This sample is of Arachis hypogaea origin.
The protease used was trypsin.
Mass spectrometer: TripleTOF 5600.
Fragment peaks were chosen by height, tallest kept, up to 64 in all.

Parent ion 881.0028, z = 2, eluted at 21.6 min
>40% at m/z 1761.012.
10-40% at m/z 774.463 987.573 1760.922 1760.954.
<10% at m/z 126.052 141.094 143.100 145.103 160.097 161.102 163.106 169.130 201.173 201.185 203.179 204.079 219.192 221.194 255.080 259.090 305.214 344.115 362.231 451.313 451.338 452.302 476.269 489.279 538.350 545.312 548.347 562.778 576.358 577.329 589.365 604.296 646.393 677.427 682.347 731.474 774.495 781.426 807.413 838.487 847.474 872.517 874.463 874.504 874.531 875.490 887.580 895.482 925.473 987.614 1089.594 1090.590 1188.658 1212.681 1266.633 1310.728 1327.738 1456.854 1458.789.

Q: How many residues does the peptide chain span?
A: The peptide has 11 residues.

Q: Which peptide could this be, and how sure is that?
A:
1. [+304.2054]-GNLGIDLPPEK[+304.2054]	0.99

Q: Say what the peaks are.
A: whole tag = 305.214, b1 = 362.231, y1 = 451.313, b2 = 476.269, b3 = 589.365, b4 = 646.393, y3 = 677.427, y4 = 774.463, p-NH3++ = 872.517, b6 = 874.504, b7 = 987.573, b10 = 1310.728

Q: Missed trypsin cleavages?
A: No site was missed.

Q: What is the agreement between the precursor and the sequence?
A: We calculate m/z 881.0220, so the error is -21.7 ppm.

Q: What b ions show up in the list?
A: b1, b2, b3, b4, b6, b7 and b10.

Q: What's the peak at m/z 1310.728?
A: At m/z 1310.728 the ion is b10, which denotes the first 10 residues (GNLGIDLPPE), charge 1+.